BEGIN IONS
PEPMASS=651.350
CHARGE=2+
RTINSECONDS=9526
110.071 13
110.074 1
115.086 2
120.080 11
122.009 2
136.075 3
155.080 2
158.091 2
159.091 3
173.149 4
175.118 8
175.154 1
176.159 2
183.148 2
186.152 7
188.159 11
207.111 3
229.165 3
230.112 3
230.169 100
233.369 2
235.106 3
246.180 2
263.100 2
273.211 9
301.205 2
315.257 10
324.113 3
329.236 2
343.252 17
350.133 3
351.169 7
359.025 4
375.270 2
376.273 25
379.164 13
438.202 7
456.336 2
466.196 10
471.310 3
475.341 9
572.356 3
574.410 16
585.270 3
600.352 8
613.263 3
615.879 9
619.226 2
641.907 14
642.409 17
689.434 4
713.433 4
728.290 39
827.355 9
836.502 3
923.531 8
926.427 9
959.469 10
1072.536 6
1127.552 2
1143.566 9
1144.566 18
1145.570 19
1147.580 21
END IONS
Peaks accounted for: 376.273 y1 | 475.341 y2 | 574.410 y3 | 689.434 y4 | 836.502 y5 | 923.531 y6 | 379.164 b1 | 466.196 b2 | 613.263 b3 | 728.290 b4 | 827.355 b5 | 926.427 b6 | 351.169 a1 | 438.202 a2 | 585.270 a3 | 350.133 int(SFD) | 120.080 imm(F) | 230.169 intact tag
Rank 1: [+229.1629]-C[+45.9877]SFDVVK[+229.1629] (99%)
Calculated mass: 1300.6925 Da | Neutral mass: 1300.685 Da | Order taken from the database: none

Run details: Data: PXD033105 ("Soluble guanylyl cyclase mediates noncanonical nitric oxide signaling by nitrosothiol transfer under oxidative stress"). Species in the dataset: Mus musculus and Rattus norvegicus. Protease: trypsin. Note that the instrument was Q Exactive HF.